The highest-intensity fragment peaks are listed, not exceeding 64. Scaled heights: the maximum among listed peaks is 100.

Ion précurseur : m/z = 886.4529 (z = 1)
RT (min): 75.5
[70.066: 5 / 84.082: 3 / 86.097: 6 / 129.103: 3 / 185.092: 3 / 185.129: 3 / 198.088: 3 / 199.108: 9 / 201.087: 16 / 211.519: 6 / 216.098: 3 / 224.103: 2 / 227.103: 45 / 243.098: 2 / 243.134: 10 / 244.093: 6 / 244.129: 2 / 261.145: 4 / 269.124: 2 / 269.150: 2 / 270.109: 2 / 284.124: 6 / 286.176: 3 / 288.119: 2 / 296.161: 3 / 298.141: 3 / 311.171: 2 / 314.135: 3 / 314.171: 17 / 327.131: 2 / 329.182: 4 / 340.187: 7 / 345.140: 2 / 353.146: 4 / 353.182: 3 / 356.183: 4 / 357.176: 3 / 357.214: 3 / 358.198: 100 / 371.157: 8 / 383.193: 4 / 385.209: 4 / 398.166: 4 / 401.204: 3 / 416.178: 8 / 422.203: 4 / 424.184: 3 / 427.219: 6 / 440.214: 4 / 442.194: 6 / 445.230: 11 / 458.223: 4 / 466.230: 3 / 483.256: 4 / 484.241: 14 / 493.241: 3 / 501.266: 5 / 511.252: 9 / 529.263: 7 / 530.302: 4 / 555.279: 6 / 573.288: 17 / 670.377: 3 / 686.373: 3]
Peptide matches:
1. AELAGSPEL	secure
Mods: none; Mass error: +1.4 ppm; Explained intensity: 73%; Bonds covered: 6 of 8; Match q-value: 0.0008
Interpreted peaks: [(261.145, "y2"), (358.198, "y3"), (445.230, "y4"), (573.288, "y6"), (686.373, "y7"), (201.087, "b2"), (314.171, "b3"), (385.209, "b4"), (529.263, "b6"), (243.134, "y2-H2O"), (340.187, "y3-H2O"), (427.219, "y4-H2O"), (484.241, "y5-H2O"), (555.279, "y6-H2O"), (511.252, "b6-H2O"), (286.176, "a3"), (357.214, "a4"), (501.266, "a6"), (185.092, "int SP"), (185.129, "int LA"), (198.088, "int AGS-H2O"), (199.108, "int PE-CO"), (216.098, "int AGS"), (227.103, "int PE"), (314.135, "int SPE"), (329.182, "int LAGS"), (371.157, "int GSPE"), (70.066, "imm(P)"), (86.097, "imm(L/I)")]

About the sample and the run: The sample was prepared from Homo sapiens. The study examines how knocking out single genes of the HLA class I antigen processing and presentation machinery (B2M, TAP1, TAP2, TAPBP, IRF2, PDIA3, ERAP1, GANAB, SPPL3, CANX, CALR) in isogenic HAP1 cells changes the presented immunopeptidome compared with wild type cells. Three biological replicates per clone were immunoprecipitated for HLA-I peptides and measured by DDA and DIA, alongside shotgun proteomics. Sample conditions: strain: HAP1; material: cultured cells; extract: HLA class I immunopeptides (W6/32 immunoprecipitation). The experiment did not involve protease digestion of the sample. The instrument in this experiment was Q Exactive HF; ions were fragmented by HCD.